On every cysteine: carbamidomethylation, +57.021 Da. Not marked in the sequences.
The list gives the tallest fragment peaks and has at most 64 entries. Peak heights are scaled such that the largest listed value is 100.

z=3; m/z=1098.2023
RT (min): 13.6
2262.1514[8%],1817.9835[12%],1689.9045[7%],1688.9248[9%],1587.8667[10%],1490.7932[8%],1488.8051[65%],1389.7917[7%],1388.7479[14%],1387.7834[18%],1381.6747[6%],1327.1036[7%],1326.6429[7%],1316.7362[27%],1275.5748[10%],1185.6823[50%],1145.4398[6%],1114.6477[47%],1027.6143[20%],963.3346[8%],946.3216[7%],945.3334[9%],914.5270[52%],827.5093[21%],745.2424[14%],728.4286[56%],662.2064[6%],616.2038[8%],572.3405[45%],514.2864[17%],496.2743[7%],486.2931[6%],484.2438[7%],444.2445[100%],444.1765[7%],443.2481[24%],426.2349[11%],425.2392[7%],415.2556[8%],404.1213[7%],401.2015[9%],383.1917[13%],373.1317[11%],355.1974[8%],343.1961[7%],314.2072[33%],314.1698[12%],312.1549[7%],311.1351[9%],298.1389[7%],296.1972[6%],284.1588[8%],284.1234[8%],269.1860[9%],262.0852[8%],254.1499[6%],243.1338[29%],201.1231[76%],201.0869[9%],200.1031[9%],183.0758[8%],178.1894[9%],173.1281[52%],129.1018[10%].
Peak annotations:
m/z 444.2445: y4
m/z 572.3405: y5
m/z 728.4286: y7
m/z 914.5270: y9
m/z 1027.6143: y10
m/z 1114.6477: y11
m/z 1185.6823: y12
m/z 1316.7362: y13
m/z 1488.8051: y15
m/z 1587.8667: y16
m/z 1688.9248: y17
m/z 1817.9835: y18
m/z 201.1231: b2
m/z 314.2072: b3
m/z 443.2481: b4
m/z 514.2864: b5
m/z 129.1018: y1-H2O
m/z 426.2349: y4-H2O
m/z 296.1972: b3-H2O
m/z 425.2392: b4-H2O
m/z 496.2743: b5-H2O
m/z 173.1281: a2
m/z 415.2556: a4
m/z 486.2931: a5
m/z 183.0758: internal-EA-H2O
m/z 200.1031: internal-AQ
m/z 201.0869: internal-EA
m/z 243.1338: internal-IE
m/z 262.0852: internal-TC
m/z 298.1389: internal-PAE
m/z 314.1698: internal-IEA
m/z 343.1961: internal-SVGV
m/z 401.2015: internal-AETV
m/z 404.1213: internal-CEN
Proposed peptides:
1. SLIEAQTCENEEAETVTAMASLSVGVKPAEK	99%
Formula: C137H230N36O53S2; Explained intensity: 76%; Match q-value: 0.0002; Measured neutral mass: 3291.585 Da; Residues whose order the peaks leave open: S1-L2, Q6-A13, T17-A18, S23-V24, G25-V26, P28-K31

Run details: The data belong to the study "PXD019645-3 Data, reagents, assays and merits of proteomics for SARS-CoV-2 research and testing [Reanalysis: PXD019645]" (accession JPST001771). Sample details: material: cells. Proteolysis was carried out with trypsin. For these measurements the instrument was Orbitrap Fusion Lumos.